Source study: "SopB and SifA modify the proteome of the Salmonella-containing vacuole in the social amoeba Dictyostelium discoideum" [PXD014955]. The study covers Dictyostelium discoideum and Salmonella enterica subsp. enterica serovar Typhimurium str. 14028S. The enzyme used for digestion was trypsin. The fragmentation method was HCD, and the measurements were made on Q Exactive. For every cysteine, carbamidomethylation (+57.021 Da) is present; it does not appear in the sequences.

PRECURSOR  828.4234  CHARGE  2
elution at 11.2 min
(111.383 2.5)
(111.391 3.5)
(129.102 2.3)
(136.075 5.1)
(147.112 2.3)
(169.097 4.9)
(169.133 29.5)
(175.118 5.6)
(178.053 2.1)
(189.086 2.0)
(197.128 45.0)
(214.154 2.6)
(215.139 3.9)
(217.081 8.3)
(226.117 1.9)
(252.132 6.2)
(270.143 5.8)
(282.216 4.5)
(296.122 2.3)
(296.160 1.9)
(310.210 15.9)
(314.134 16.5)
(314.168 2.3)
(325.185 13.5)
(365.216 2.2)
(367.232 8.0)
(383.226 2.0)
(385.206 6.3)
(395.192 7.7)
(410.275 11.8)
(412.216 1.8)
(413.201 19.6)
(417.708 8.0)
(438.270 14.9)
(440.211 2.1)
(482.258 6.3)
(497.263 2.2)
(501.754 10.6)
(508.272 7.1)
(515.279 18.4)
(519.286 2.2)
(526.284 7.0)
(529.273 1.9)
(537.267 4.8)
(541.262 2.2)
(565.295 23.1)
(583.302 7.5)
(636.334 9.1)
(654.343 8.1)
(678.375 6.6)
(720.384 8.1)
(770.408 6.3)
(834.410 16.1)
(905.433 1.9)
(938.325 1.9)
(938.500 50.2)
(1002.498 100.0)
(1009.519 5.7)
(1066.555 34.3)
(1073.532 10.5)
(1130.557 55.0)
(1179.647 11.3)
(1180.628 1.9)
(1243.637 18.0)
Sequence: SEPVIGAPAPAM(ox)GSLSR
Estimated confidence: 0.99
Precursor neutral mass: 1654.832 Da
Fragment annotation: 169.097 is int(AP), 169.133 is int(PV-CO), 175.118 is y1, 189.086 is a2, 197.128 is int(PV), 217.081 is b2, 226.117 is int(GAP), 296.122 is b3-H2O, 310.210 is int(PVI), 314.134 is b3, 367.232 is int(PVIG), 385.206 is a4, 395.192 is b4-H2O, 413.201 is b4, 417.708 is y8²⁺, 438.270 is int(PVIGA), 501.754 is y10²⁺, 508.272 is b5-H2O, 519.286 is y5, 526.284 is b5, 537.267 is y11²⁺, 565.295 is b6-H2O, 583.302 is b6, 636.334 is b7-H2O, 654.343 is b7, 720.384 is y15²⁺, 770.408 is y8-CH4SO, 834.410 is y8, 938.500 is y10-CH4SO, 1002.498 is y10, 1066.555 is y12-CH4SO, 1073.532 is y11, 1130.557 is y12, 1179.647 is y13-CH4SO, 1243.637 is y13